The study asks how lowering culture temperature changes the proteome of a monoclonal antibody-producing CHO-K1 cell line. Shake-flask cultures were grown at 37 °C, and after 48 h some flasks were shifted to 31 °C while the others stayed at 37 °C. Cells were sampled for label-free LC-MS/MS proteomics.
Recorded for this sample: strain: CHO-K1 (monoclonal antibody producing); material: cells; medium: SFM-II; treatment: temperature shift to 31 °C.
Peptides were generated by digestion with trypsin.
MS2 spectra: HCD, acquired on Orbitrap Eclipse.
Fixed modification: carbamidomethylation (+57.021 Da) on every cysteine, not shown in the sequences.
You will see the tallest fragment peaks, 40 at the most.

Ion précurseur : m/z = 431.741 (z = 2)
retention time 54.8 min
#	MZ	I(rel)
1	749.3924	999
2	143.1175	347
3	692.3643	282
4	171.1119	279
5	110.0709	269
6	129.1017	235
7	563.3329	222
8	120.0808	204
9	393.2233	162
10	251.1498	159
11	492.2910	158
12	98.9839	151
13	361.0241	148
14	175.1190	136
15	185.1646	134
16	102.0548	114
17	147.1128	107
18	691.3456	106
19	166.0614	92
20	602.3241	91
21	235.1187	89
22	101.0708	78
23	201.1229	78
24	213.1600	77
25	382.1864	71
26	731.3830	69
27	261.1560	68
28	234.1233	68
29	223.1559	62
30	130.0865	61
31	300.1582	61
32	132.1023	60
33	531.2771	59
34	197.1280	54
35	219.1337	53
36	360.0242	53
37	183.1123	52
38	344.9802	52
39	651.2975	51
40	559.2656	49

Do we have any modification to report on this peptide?
No modification to report.

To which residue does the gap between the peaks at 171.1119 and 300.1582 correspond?
Peak-to-peak difference 129.0463; matches glutamate (E), residue mass 129.0426.

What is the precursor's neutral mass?
861.467 Da; that is (m/z − 1.00728) times 2.

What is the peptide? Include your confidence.
  IGEAVFAR | 0.99

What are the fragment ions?
175.1190 [y1] | 393.2233 [y3] | 492.2910 [y4] | 563.3329 [y5] | 692.3643 [y6] | 749.3924 [y7] | 171.1119 [b2] | 300.1582 [b3] | 731.3830 [y7-H2O] | 143.1175 [a2] | 102.0548 [immonium E] | 120.0808 [immonium F]

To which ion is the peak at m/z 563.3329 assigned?
m/z 563.3329 is identified as y5, representing the last 5 residues (AVFAR), charge 1+.

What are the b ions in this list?
b2 and b3.

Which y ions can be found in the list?
y1, y3, y4, y5, y6 and y7.